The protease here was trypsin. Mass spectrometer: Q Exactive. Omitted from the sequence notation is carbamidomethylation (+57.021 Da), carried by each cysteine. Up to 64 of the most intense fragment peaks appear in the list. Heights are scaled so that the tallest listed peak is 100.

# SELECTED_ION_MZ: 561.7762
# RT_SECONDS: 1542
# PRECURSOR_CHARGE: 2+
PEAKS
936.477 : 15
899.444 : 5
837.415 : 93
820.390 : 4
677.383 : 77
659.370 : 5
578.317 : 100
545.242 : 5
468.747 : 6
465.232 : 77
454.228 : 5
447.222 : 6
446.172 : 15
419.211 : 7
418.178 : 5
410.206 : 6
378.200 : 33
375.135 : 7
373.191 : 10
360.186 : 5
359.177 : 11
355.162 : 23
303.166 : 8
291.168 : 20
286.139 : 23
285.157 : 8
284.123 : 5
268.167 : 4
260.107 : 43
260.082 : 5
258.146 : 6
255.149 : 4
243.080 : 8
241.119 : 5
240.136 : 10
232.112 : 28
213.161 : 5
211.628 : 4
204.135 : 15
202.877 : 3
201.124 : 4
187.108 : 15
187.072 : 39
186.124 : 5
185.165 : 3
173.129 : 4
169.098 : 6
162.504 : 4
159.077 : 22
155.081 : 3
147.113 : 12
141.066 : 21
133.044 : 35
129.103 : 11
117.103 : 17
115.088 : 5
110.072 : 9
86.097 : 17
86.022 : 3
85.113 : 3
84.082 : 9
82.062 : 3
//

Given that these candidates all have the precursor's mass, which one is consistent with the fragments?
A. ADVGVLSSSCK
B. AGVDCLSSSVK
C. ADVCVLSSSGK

C
Number of matched b and y ions: 7 for A, 1 for B and 15 for C.

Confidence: 99%
Fragment annotation: 147.113 -> y1+; 204.135 -> y2+; 291.168 -> y3+; 378.200 -> y4+; 465.232 -> y5+; 578.317 -> y6+; 677.383 -> y7+; 837.415 -> y8+; 419.211 -> y8++; 936.477 -> y9+; 468.747 -> y9++; 187.072 -> b2+; 286.139 -> b3+; 446.172 -> b4+; 545.242 -> b5+; 129.103 -> y1-H2O+; 186.124 -> y2-H2O+; 187.108 -> y2-NH3+; 360.186 -> y4-H2O+; 447.222 -> y5-H2O+; 659.370 -> y7-H2O+; 820.390 -> y8-NH3+; 410.206 -> y8-H2O++; 159.077 -> a2+; 258.146 -> a3+; 418.178 -> a4+; 173.129 -> int. LS-CO; 185.165 -> int. VL-CO; 201.124 -> int. LS; 213.161 -> int. VL; 232.112 -> int. VC-CO; 260.107 -> int. VC; 359.177 -> int. VCV; 373.191 -> int. CVL; 375.135 -> int. DVC; 84.082 -> K-NH3 immonium; 86.097 -> L/I immonium; 133.044 -> C(cam) immonium